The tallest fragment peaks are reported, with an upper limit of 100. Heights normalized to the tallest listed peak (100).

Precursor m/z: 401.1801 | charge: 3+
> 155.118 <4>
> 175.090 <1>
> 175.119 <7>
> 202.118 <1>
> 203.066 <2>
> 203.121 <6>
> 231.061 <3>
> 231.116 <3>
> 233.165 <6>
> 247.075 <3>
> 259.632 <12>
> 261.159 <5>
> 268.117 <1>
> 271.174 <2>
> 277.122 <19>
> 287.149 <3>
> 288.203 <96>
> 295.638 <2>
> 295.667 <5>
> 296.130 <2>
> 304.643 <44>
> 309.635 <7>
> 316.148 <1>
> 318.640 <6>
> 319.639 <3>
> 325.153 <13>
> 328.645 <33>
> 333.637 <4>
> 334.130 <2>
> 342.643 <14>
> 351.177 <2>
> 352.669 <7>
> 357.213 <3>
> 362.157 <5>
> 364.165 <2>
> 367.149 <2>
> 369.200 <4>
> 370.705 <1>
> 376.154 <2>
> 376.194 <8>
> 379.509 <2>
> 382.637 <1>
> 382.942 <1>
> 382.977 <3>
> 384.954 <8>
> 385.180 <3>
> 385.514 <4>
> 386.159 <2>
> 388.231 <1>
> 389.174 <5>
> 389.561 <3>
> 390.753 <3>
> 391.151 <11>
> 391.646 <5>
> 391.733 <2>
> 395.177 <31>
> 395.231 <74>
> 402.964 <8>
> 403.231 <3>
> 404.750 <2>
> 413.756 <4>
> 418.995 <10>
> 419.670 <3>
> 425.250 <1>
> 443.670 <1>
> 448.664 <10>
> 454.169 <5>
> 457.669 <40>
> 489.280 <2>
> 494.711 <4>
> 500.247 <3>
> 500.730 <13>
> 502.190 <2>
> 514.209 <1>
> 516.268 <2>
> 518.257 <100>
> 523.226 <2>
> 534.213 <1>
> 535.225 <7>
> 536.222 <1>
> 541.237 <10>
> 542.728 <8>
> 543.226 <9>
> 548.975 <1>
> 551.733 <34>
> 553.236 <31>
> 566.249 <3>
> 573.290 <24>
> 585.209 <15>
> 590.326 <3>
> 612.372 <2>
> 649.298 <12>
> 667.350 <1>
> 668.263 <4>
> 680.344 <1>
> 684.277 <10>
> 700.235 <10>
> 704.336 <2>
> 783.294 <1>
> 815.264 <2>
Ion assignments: y1+ at 175.12, y2+ at 288.20, y3+ at 403.23, y3++ at 202.12, y4+ at 518.26, y4++ at 259.63, y5+ at 649.30, y5++ at 325.15, y8++ at 494.71, y9++ at 551.73, b3+ at 351.18, b5+ at 553.24, b5++ at 277.12, b6+ at 684.28, b6++ at 342.64, b8++ at 457.67, b9++ at 514.21, y2-NH3+ at 271.17, y4-H2O+ at 500.25, y5-H2O++ at 316.15, y9-H2O++ at 542.73, b5-H2O+ at 535.23, b5-H2O++ at 268.12, b6-H2O++ at 333.64, b6-NH3++ at 334.13, b7-H2O++ at 391.15, b7-NH3++ at 391.65, b8-H2O++ at 448.66, precursor-H2O+++ at 395.18, internal SD at 203.07, internal DD at 231.06, internal DM at 247.08, internal NHSD at 454.17, y9-H2O++ isotope at 543.23
Likeliest peptide: VNHSDMDDLR (confidence 99%)
Modified residues: none | Formula: C47H76N16O19S | Precursor mass error: -0.7 ppm | Share of listed intensity explained: 55% | Backbone bonds with an ion: 8 of 9 | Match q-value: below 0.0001 | Source protein: Putative pyridoxal phosphate-dependent acyltransferase (SAV0550, P60121) | Measured neutral mass: 1200.518 Da | Stretches of unproven order: S4-D5

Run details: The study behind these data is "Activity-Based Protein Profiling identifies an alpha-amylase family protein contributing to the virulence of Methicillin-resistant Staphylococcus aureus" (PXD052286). The sample under study is from Staphylococcus aureus. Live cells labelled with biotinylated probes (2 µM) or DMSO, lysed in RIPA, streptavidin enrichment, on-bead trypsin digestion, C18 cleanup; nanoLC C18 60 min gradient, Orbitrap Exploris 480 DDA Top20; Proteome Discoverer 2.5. Conditions of this sample: strain: USA300 JE2; material: cells; medium: tryptic soy agar with 100 mM MgCl2; time: 24 h growth; extract: streptavidin enrichment of probe-labelled proteins. The enzyme used for digestion was trypsin. The peptide ions were fragmented by CID.